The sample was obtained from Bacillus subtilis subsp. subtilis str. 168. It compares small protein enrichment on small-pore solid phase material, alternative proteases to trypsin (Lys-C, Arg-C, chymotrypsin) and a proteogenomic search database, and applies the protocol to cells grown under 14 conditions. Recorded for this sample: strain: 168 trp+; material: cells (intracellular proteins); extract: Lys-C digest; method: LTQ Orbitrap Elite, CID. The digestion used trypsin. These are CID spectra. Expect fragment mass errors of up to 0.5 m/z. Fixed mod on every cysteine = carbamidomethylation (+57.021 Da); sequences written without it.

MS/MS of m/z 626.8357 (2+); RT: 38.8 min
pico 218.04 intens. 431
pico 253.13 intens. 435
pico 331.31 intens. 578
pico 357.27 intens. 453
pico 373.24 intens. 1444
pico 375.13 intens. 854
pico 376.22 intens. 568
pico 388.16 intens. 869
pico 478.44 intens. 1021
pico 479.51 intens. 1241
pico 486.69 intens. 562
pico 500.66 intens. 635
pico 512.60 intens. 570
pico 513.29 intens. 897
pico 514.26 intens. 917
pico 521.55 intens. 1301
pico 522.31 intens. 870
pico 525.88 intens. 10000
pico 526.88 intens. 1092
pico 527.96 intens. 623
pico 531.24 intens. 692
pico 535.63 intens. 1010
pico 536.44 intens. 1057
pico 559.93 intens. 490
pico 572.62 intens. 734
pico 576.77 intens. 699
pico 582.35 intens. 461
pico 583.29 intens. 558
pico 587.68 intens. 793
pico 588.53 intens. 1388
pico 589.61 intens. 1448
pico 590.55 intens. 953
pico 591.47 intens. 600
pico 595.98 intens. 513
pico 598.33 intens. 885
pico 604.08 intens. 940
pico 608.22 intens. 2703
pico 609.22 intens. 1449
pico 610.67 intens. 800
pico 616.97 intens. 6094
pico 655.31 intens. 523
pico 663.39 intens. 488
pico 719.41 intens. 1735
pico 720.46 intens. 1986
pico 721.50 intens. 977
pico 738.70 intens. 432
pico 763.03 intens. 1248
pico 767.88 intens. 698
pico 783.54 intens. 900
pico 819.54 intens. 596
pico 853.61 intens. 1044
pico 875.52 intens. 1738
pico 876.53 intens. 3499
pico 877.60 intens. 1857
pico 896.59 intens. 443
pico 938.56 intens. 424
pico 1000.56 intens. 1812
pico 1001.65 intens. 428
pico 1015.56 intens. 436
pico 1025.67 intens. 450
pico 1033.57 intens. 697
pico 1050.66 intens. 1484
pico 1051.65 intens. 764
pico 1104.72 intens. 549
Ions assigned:
253.13	y2 +AY
655.31	y5 +RVF
783.54	y6 +Q
896.59	y7 +I
1025.67	y8 +E
513.29	y8++
357.27	b3 +LNE
598.33	b5 +IQ
853.61	b7 +RV
1000.56	b8 +F
536.44	b9++ +A
1001.65	b8 isotope
Top hit: LNEIQRVFAY
Match probability: 90%
Mods: none; Explained intensity: 12%; Termini: one end was not made by the enzyme; Residues the ladder does not order: L1-N2, R6-V7